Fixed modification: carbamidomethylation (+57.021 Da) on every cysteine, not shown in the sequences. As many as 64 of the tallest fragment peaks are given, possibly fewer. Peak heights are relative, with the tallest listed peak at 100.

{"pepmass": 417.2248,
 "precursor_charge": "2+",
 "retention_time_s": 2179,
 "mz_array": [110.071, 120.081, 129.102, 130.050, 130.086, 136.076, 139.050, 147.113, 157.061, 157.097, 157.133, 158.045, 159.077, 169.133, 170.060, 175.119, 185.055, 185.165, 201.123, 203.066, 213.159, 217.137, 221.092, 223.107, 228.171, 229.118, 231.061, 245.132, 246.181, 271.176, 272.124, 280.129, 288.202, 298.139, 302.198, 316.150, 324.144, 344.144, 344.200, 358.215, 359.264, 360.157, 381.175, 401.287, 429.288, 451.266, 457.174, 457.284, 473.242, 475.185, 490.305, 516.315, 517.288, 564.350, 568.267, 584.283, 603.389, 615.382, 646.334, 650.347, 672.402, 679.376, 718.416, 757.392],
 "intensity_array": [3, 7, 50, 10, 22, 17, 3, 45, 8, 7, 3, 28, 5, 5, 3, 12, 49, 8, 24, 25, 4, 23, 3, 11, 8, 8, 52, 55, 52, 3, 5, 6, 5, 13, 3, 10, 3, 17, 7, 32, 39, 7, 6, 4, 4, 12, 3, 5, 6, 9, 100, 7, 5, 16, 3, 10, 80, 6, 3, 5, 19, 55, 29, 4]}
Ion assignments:
y1 +K: 147.113
y2 +V: 246.181
y3 +L: 359.264
y4 +M: 490.305
y5 +I: 603.389
y5++: 302.198
y6 +D: 718.416
b2 +N(deam)D: 231.061
b3 +I: 344.144
b4 +M: 475.185
y1-H2O: 129.102
y1-NH3: 130.086
y2-H2O: 228.171
b4-H2O: 457.174
a2: 203.066
a3: 316.150
int. LV-CO: 185.165
int. DI-CO: 201.123
int. LV: 213.159
int. IM-CO: 217.137
int. DI: 229.118
int. IM: 245.132
int. MLV: 344.200
int. IML: 358.215
int. DIM: 360.157
int. IMLV: 457.284
int. DIML: 473.242
Candidate: N(deam)DIMLVK
Conf.: 98%
PTMs: deamidation on N1; Elemental formula: C36H64N8O12S; Share of listed intensity explained: 66%; Bonds covered: 6 of 6; Measured neutral mass: 832.435 Da

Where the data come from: Source species: Homo sapiens. Fragmented by HCD.